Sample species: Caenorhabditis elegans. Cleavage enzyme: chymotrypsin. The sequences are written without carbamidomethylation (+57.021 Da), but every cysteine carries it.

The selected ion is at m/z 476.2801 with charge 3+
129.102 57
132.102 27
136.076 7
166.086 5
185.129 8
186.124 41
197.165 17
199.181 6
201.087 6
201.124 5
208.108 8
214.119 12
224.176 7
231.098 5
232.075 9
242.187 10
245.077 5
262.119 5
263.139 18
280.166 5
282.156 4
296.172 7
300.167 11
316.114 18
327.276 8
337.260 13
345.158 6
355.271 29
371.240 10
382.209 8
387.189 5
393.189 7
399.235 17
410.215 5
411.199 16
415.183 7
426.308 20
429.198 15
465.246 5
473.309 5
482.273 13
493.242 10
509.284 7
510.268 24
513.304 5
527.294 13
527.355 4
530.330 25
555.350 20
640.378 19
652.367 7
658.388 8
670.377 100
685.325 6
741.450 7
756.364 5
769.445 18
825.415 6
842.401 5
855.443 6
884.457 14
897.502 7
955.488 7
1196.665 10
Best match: KLIAEDVQGKNVL, probability 99%
PTMs: none; Monoisotopic mass: 1425.8191 Da; Mass error: -0.5 ppm; Backbone bonds with an ion: 10 of 12; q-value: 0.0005; Neutral mass: 1425.818 Da
Explained peaks:
mz,ion
132.102,y1
473.309,y4
530.330,y5
658.388,y6
242.187,b2
355.271,b3
426.308,b4
555.350,b5
670.377,b6
769.445,b7
897.502,b8
1196.665,b11
513.304,y5-NH3
224.176,b2-H2O
337.260,b3-H2O
652.367,b6-H2O
327.276,a3
527.355,a5
741.450,a7
300.167,internal GKN
316.114,internal AED
399.235,internal GKNV
415.183,internal AEDV
429.198,internal IAED